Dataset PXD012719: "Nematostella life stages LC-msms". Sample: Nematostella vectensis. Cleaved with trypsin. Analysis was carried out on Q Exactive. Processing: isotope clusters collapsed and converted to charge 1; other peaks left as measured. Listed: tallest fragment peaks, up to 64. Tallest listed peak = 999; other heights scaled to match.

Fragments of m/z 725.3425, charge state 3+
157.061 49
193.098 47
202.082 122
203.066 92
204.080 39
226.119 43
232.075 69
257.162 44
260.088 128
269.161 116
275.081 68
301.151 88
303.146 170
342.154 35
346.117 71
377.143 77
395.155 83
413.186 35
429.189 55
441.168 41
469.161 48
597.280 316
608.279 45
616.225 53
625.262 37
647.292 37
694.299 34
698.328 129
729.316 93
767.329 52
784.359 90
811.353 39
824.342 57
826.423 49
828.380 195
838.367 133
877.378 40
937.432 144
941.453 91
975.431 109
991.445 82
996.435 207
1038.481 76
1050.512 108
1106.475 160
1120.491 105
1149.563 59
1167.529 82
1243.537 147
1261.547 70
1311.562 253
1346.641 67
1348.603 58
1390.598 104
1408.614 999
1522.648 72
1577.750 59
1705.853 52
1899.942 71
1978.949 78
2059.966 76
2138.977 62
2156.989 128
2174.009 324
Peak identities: [(269.16, "y2+"), (429.19, "y3+"), (597.28, "y5+"), (698.33, "y6+"), (826.42, "y7+"), (941.45, "y8+"), (1346.64, "y11+"), (1705.85, "y14+"), (1899.94, "y16+"), (2059.97, "y17+"), (275.08, "b2+"), (469.16, "b4+"), (616.23, "b5+"), (729.32, "b6+"), (828.38, "b7+"), (991.45, "b8+"), (1120.49, "b9+"), (1348.60, "b11+"), (1577.75, "b13+"), (811.35, "b7-NH3+"), (608.28, "b10-H2O++"), (441.17, "a4+"), (2174.01, "precursor+"), (342.15, "int(GHF)")]
Leading candidate: NC[+57.0215]GHFLVYELDKTPAC[+57.0215]HL
Chance of being right: 99%
Molecular formula: C96H144N26O28S2 | Monoisotopic mass: 2173.0085 Da | Precursor error: -1.3 ppm | Explained intensity: 34% | Backbone bonds with an ion: 14 of 17 | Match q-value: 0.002 | Protein match: UMOD/GP2/OIT3-like D8C domain-containing protein (NEMVEDRAFT_v1g242253, A7S1S9) | Protein positions: 541-558 | Organism: Nematostella vectensis | Measured neutral mass: 2173.006 Da | Cleavage: one end was not made by the enzyme | Residues whose order the peaks leave open: G3-H4, P14-A15, H17-L18